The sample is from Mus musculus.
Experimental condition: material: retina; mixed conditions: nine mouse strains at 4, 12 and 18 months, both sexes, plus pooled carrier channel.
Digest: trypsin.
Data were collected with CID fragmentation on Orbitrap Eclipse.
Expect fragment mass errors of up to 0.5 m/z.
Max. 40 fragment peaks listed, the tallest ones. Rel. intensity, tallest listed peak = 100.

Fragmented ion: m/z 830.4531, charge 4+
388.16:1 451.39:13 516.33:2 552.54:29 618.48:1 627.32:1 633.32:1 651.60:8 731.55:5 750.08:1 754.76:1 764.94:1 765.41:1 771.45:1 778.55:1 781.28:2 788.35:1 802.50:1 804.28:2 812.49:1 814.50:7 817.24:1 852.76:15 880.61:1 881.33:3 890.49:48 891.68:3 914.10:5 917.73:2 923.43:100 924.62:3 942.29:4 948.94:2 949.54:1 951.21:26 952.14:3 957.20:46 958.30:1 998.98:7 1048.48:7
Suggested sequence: (tmtpro)-VPGLLHHLASMDYSAVVSEEDLVTK(tmtpro)
Estimated confidence: 90%
Molecular formula: C136[13C]14H242N32[15N]4O45S; Calculated mass: 3317.7827 Da; Error: +0.2 ppm
Peak annotations:
| m/z | ion |
|---|---|
| 923.43 | b23+++ |
| 890.49 | b22+++ |
| 957.20 | b24+++ |
| 552.54 | y2 |
| 951.21 | b24-H2O+++ |
| 852.76 | b21+++ |
| 451.39 | y1 |
| 651.60 | y3 |
| 1048.48 | b17++ |
| 814.50 | b20+++ |
| 998.98 | b16++ |